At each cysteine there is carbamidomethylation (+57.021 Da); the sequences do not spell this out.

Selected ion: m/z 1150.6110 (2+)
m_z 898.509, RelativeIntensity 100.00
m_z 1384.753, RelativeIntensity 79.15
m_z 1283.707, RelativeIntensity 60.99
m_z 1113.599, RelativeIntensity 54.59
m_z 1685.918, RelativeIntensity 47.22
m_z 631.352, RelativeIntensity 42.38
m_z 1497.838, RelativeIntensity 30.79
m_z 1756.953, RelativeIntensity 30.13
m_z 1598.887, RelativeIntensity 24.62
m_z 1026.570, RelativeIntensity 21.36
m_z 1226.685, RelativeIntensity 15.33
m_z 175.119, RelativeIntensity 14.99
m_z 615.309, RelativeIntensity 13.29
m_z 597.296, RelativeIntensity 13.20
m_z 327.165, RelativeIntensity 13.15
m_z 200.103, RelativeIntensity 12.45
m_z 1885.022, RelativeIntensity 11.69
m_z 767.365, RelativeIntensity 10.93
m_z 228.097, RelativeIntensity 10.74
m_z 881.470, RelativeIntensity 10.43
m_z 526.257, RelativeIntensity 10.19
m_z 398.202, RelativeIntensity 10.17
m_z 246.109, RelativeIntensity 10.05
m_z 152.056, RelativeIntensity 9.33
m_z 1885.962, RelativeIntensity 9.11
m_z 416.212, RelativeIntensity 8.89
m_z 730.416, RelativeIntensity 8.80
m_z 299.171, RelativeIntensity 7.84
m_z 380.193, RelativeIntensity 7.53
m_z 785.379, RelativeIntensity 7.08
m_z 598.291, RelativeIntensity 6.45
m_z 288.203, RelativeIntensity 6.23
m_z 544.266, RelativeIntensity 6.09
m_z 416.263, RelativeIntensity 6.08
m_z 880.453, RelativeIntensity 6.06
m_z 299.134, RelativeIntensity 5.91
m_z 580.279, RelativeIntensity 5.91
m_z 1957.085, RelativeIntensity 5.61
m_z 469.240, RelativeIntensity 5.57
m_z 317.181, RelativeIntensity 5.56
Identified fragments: 175.119 y1 | 288.203 y2 | 416.263 y3 | 631.352 y5 | 730.416 y6 | 898.509 y8 | 1026.570 y9 | 1113.599 y10 | 1226.685 y11 | 1283.707 y12 | 1384.753 y13 | 1497.838 y14 | 1598.887 y15 | 1685.918 y16 | 1756.953 y17 | 1885.022 y18 | 246.109 b3 | 416.212 b5 | 615.309 b7 | 228.097 b3-H2O | 327.165 b4-H2O | 398.202 b5-H2O | 526.257 b6-H2O | 597.296 b7-H2O | 785.379 b9-H2O | 200.103 internal AQ | 299.171 internal VAQ
Candidate peptides:
1) TGSVAQASTLTGLSQPAVSQQLR - 99%
Chemical formula: C96H166N30O35; Error: -2.5 ppm; Backbone bonds with an ion: 17 of 22; Organism: Ruegeria pomeroyi; Measured neutral mass: 2299.207 Da

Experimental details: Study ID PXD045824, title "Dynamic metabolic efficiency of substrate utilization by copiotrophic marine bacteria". Species in the dataset: Alteromonas macleodii and Ruegeria pomeroyi DSS-3. Conditions of this sample: strain: DSS-3; material: cells; medium: glucose + acetate. Digested with trypsin. Note that the instrument was Orbitrap Fusion.